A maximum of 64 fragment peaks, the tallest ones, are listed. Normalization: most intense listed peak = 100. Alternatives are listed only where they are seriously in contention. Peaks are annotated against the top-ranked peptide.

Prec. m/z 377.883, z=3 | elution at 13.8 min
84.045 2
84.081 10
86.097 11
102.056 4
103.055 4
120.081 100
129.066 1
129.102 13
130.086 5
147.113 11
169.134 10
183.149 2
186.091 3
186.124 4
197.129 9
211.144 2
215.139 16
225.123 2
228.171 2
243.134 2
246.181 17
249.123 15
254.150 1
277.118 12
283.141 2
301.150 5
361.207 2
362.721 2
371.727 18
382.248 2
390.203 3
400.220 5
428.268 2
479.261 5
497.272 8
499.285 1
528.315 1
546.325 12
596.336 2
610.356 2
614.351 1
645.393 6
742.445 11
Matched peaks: nothing assigned
Rank 1: none found

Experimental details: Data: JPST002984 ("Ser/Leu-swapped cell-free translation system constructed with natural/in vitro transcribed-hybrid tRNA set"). Protein cleavage by trypsin. Instrument: Q Exactive; fragmentation: HCD.